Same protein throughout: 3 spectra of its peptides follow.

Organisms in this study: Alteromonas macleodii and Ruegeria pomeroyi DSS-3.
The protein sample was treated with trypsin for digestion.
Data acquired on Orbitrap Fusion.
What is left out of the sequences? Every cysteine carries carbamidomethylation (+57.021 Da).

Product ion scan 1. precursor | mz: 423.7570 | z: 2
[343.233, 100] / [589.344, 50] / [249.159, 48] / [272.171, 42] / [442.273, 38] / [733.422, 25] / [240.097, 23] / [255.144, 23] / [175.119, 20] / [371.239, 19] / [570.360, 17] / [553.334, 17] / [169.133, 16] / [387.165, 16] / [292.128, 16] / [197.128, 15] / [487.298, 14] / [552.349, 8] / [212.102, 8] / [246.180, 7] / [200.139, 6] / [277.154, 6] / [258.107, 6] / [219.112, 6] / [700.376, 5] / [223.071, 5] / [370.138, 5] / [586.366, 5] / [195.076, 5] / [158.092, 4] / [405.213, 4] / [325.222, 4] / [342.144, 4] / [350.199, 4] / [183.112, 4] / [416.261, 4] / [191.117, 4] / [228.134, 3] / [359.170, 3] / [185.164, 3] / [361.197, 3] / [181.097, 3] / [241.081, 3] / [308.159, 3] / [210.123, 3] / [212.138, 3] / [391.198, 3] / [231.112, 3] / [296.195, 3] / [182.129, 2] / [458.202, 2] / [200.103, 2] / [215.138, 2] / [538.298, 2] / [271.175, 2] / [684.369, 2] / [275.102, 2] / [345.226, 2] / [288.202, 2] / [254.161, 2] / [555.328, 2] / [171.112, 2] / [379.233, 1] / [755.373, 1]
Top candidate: LYQVPVK, confident, 98%
Marked peaks:
y2+: 246.18
a2+: 249.16
b2+: 277.15
internal VPV: 296.20
y3-H2O+: 325.22
y3+: 343.23
internal YQV: 391.20
b3+: 405.21
y5-NH3+: 553.33
y5+: 570.36
y6+: 733.42

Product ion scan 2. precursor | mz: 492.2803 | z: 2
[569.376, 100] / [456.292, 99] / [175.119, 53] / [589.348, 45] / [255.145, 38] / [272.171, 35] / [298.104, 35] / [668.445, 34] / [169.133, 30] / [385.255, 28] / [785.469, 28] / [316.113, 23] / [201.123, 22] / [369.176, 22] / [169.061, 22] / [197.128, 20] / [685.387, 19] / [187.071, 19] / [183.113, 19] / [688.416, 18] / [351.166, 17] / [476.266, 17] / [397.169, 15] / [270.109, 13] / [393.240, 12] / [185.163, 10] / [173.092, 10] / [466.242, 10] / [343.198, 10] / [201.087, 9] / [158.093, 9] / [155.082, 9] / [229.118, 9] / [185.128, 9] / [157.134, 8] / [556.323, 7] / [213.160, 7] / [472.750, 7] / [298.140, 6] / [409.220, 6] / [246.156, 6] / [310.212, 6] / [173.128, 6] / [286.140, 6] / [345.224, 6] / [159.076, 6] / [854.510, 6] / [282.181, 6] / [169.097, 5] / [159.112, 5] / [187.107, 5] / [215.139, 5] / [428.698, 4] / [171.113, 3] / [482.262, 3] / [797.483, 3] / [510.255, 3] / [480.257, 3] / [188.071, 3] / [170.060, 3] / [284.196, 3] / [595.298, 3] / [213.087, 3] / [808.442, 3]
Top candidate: EGEVLALPR, confident, 99%
Marked peaks:
internal LA-CO: 157.13
y1-NH3+: 158.09
a2+: 159.08
b2-H2O+: 169.06
y1+: 175.12
internal LA: 185.13
internal VL-CO: 185.16
b2+: 187.07
internal EV-CO: 201.12
internal VL: 213.16
internal EV: 229.12
y2-NH3+: 255.15
y2+: 272.17
internal ALP: 282.18
internal VLA: 284.20
internal GEV: 286.14
b3-H2O+: 298.10
b3+: 316.11
y3+: 385.26
b4-H2O+: 397.17
y4+: 456.29
b5-H2O+: 510.26
y5+: 569.38
y6+: 668.45
y7+: 797.48
y8+: 854.51

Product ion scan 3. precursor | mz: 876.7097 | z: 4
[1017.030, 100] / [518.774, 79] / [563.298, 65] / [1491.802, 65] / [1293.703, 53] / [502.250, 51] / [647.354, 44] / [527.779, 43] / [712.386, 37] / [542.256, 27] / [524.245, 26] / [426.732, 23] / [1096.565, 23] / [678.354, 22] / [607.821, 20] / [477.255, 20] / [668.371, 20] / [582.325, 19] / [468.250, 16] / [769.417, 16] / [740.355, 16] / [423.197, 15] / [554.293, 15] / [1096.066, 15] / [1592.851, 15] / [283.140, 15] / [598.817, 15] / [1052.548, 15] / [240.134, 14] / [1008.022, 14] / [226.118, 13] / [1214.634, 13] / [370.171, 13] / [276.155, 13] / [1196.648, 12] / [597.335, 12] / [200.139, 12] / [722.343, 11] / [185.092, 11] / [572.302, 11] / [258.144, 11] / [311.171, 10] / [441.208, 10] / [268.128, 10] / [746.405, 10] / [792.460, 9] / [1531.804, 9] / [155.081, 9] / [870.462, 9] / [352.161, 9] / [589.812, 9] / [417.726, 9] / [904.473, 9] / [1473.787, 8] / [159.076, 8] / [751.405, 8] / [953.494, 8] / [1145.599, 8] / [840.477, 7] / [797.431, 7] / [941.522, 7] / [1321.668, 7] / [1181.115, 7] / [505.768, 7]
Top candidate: SAAKPAAATTTTAAVSAPGAGSATPTPPSATKPLPEEK, confident, 99%
Marked peaks:
internal PG: 155.08
b2+: 159.08
internal PS: 185.09
internal AK: 200.14
internal APG: 226.12
internal PAA: 240.13
y2-H2O+: 258.14
y2+: 276.16
internal PGAG: 283.14
internal PAAA: 311.17
internal PGAGS: 370.17
b10-H2O++: 426.73
internal PGAGSA: 441.21
b11-H2O++: 477.26
y4+: 502.25
b12-H2O++: 527.78
b13-H2O++: 563.30
b13++: 572.30
internal PPSATK: 582.33
b7+: 597.34
b14-H2O++: 598.82
b14++: 607.82
y12++: 647.35
b8+: 668.37
y21+++: 678.35
y6+: 712.39
y14++: 746.41
b9-H2O+: 751.41
b9+: 769.42
y7+: 840.48
b10+: 870.46
y18++: 904.47
y8+: 941.52
b11-H2O+: 953.49
y21-H2O++: 1008.02
y21++: 1017.03
y22++: 1052.55
y23++: 1096.07
y23++ iso1: 1096.57
y24++: 1145.60
y25++: 1181.12
y11+: 1196.65
b14+: 1214.63
y12+: 1293.70
y14-H2O+: 1473.79
y14+: 1491.80
y15+: 1592.85

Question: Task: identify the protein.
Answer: LysM domain/M23/M37 peptidase (SPO2686, Q5LQ10, Ruegeria pomeroyi).

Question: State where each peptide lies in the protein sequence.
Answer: EGEVLALPR (106-114), LYQVPVK (185-191), SAAKPAAATTTTAAVSAPGAGSATPTPPSATKPLPEEK (223-260).

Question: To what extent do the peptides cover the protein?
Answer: Covered residues: 54/396 (14%).